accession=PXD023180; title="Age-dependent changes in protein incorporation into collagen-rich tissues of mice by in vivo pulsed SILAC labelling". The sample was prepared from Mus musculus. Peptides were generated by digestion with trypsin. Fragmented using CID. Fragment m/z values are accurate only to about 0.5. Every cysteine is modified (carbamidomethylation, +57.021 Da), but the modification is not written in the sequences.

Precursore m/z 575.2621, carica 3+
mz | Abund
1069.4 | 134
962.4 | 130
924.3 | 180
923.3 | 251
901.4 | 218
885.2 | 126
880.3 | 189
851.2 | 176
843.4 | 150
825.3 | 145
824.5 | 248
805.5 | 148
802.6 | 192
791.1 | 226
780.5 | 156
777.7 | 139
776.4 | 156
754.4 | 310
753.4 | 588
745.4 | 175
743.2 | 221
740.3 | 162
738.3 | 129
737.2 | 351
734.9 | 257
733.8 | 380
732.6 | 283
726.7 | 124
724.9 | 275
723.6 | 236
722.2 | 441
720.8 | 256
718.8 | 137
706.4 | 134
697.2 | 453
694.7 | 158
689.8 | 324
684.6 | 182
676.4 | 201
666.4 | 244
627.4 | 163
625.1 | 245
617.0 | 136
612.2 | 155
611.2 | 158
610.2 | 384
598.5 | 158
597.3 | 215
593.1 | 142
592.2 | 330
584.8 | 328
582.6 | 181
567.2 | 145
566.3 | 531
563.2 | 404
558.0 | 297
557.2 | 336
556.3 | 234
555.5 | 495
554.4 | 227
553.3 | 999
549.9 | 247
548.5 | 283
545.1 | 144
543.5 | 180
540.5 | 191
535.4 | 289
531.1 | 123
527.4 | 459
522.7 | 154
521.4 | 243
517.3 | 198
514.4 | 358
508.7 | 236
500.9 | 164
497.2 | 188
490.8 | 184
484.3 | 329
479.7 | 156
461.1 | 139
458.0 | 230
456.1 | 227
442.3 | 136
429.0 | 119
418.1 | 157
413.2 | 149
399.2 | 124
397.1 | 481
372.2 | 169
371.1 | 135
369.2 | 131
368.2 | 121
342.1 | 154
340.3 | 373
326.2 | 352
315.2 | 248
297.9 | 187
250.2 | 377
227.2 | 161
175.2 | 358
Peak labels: 175.2 = y(1), 315.2 = b(4), 372.2 = b(5), 429.0 = b(6), 479.7 = y(10)++, 514.4 = b(12)++, 553.3 = y(5), 554.4 = y(5) 13C, 592.2 = b(7), 593.1 = b(7) 13C, 610.2 = y(6), 611.2 = y(6) 13C, 697.2 = y(7), 733.8 = y(16)++, 880.3 = b(11), 901.4 = y(9)
Plausible peptides:
- GSLGGGYSSGGFSGGSFSR: 0.99
Theoretical neutral mass: 1722.7598 Da; Mass error: +2.7 ppm; Matched intensity: 20%; Backbone bonds with an ion: 12 of 18; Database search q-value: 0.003; Protein: Keratin, type I cytoskeletal 10 (Krt10, P02535); Location: 33-51; Species: Mus musculus; Neutral mass: 1722.764 Da; Residues whose order the peaks leave open: G1-L3, G15-S18